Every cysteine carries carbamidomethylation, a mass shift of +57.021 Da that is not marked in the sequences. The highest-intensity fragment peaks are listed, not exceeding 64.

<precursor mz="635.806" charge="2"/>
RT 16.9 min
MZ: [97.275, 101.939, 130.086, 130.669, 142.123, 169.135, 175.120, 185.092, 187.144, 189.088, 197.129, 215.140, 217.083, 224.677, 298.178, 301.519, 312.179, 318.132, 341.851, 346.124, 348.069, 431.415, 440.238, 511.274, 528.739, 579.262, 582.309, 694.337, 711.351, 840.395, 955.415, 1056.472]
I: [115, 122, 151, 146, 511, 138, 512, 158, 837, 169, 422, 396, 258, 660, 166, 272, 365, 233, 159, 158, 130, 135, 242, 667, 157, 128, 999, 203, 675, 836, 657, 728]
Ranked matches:
- LTTDEEAAQHR, probability 0.98
PTMs: none
Elemental formula: C51H83N17O21
Matched intensity: 77%
Bonds covered: 10 of 10
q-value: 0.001
Measured neutral mass: 1269.597 Da
Residues whose order the peaks leave open: none
Fragment annotation: 175.120 -> y(1), 312.179 -> y(2), 440.238 -> y(3), 511.274 -> y(4), 582.309 -> y(5), 711.351 -> y(6), 840.395 -> y(7), 955.415 -> y(8), 1056.472 -> y(9), 528.739 -> y(9)++, 579.262 -> y(10)++, 215.140 -> b(2), 694.337 -> y(6)-NH3, 197.129 -> b(2)-H2O, 298.178 -> b(3)-H2O, 187.144 -> a(2), 189.088 -> int. TD-CO, 217.083 -> int. TD, 318.132 -> int. TTD, 346.124 -> int. TDE

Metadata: The biological source of the sample is Streptomyces peucetius subsp. caesius. The proteins underwent trypsin digestion. Measured on Q Exactive HF (HCD).